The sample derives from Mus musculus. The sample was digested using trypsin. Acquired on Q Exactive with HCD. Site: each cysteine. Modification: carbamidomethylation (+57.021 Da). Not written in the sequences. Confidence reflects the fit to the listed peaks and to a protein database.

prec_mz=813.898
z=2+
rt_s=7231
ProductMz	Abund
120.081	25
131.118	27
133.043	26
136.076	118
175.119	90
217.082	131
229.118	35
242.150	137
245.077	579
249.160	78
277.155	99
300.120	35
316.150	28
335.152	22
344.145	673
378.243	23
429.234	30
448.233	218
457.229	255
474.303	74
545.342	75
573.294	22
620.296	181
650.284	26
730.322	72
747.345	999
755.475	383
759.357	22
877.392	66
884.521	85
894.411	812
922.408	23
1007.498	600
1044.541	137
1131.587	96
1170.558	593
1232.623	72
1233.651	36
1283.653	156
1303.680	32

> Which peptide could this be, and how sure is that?
DEVLYLFPSDLCR (99%)

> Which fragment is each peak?
- 120.08: imm(F)
- 133.04: imm(C(cam))
- 136.08: imm(Y)
- 175.12: y1
- 217.08: a2
- 229.12: int EV
- 245.08: b2
- 249.16: int LY-CO
- 277.16: int LY
- 300.12: int PSD
- 316.15: a3
- 335.15: y2
- 344.15: b3
- 429.23: a4
- 448.23: y3
- 457.23: b4
- 620.30: b5
- 730.32: y6-NH3
- 747.35: y6
- 877.39: y7-NH3
- 894.41: y7
- 1007.50: y8
- 1170.56: y9
- 1283.65: y10